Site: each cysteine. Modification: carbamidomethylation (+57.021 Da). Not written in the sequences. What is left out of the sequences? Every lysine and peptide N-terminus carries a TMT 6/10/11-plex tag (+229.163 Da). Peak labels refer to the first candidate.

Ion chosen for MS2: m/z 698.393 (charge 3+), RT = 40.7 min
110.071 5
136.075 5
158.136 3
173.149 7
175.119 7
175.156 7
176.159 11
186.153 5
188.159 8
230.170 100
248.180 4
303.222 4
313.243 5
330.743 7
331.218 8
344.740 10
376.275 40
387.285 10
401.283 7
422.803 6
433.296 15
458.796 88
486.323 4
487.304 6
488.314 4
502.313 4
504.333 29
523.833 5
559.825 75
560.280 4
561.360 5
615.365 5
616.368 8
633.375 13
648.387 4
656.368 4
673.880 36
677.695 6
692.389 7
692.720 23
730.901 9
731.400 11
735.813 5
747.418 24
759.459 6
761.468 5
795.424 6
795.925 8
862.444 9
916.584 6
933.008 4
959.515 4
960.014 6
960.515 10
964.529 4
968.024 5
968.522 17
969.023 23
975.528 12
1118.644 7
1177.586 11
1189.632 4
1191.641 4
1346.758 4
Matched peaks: 376.275 y1 +K, 504.333 y2 +Q, 633.375 y3 +E, 747.418 y4 +N, 862.444 y5 +D, 975.528 y6 +L, 1177.586 y8 +SD, 331.218 b1 +T, 344.740 b2^2+ +K, 401.283 b3^2+ +I, 916.584 b4 +D, 458.796 b4^2+, 502.313 b5^2+ +S, 1118.644 b6 +D, 559.825 b6^2+, 616.368 b7^2+ +L, 1346.758 b8 +D, 673.880 b8^2+, 730.901 b9^2+ +N, 795.424 b10^2+ +E, 486.323 y2-H2O, 487.304 y2-NH3, 615.365 y3-H2O, 303.222 a1, 692.389 precursor-H2O^3+, 692.720 precursor-NH3^3+, 230.170 whole tag, 731.400 b9^2+ isotope, 795.925 b10^2+ isotope
Assignment: TKIDSDLDNEQK
Match confidence: firm, 99%
Runners-up: n/a
PTMs: only the fixed ones; Chemical formula: C81[13C]12H156N19[15N]3O31; Matched intensity: 71%; Backbone bonds with an ion: 11 of 11; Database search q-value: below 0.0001; Precursor neutral mass: 2092.157 Da

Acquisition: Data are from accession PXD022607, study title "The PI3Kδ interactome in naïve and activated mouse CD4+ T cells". Derived from Mus musculus. Affinity purification of biotin-tagged PI3K p110δ from primary mouse CD4+ T cells, compared with control purifications from BirA-only mice, identifies the p110δ interactome. Purifications from unstimulated and TCR-stimulated cells were compared, and the interactome of naïve CD4+ T cells was compared with that of IL-2-expanded T cell blasts. Three independent experiments were TMT10plex-labelled and pooled. Experimental condition: material: CD4+ T cell blasts; extract: streptavidin affinity purification; mixed: p110δ-AviTag vs control pull-down, unstimulated vs TCR-stimulated. enzyme=trypsin. The instrument in this experiment was Q Exactive Plus; ions were fragmented by HCD.